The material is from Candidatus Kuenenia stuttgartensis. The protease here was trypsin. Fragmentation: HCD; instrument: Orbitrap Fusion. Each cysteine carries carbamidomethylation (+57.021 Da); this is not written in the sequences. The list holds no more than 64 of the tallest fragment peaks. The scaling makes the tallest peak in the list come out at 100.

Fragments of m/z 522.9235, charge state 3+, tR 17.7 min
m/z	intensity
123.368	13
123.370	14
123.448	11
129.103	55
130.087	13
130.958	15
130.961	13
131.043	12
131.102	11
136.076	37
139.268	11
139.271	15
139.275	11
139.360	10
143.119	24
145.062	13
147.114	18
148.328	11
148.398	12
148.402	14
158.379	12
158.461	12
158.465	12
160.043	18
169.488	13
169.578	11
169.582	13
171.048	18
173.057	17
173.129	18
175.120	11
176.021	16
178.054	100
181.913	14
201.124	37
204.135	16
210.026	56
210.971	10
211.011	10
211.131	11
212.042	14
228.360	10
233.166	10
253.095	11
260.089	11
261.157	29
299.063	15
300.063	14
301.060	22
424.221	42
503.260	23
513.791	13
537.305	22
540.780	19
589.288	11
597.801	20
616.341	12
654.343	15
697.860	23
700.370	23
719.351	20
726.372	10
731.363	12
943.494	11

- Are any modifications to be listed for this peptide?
  None.

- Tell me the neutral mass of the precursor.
  The m/z less the proton mass (1.00728), all multiplied by 3, is 1565.749 Da.

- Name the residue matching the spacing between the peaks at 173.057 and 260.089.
  Gap 87.032: serine (S), residue mass 87.032.

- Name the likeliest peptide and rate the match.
  DGSLNHDKYIYGGK
Estimated probability: 99%

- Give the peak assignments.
  y(1)-H2O: 129.10
y(1)-NH3: 130.09
immonium Y: 136.08
a(2): 145.06
y(1): 147.11
b(2): 173.06
y(2): 204.14
b(3): 260.09
y(3): 261.16
y(4): 424.22
y(5): 537.31
y(9)++: 540.78
y(10)-NH3++: 589.29
y(10)++: 597.80
y(11)++: 654.34
y(12)++: 697.86
y(6): 700.37
y(13)++: 726.37
y(8): 943.49

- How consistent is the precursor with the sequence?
  theoretical_mz=522.9231; error=+0.8 ppm.

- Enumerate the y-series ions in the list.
  y1, y2, y3, y4, y5, y6, y8, y9, y10, y11, y12 and y13.